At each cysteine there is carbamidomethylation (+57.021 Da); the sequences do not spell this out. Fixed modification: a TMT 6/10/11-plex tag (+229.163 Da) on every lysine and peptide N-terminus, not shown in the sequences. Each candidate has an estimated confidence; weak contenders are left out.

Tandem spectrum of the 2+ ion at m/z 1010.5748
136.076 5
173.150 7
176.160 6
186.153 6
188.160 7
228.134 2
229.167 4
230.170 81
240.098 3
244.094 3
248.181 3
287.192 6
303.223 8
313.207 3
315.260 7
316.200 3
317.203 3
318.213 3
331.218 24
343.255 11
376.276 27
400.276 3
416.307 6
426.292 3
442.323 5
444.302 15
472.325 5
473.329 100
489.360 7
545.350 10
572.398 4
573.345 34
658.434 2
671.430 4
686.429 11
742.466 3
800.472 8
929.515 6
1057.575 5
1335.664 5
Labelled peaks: y1 at 376.276; y2 at 473.329; y3 at 572.398; b1 at 331.218; b2 at 444.302; b3 at 573.345; b4 at 686.429; b5 at 800.472; b6 at 929.515; b7 at 1057.575; b9 at 1335.664; b2-H2O at 426.292; a1 at 303.223; a2 at 416.307; a3 at 545.350; a4 at 658.434; internal LN at 228.134; internal NE at 244.094; imm. Y at 136.076; cleaved tag at 230.170
Interpretation: TLELNEQYDLVPK, 99%
Calculated monoisotopic mass: 2019.1294 Da
Precursor mass error: +2.8 ppm
Explained intensity: 78%
Bonds covered: 11 of 12
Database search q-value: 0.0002
Protein: Uncharacterized protein (EMIHUDRAFT_458081, R1CKY8)
Location: 106-118
Residues whose order the peaks leave open: Y8-D9

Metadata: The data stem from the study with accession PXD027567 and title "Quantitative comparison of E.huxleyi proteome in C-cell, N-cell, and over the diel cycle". Sample origin: Emiliania huxleyi. Proteolysis was carried out with trypsin. These are HCD spectra acquired on Q Exactive HF.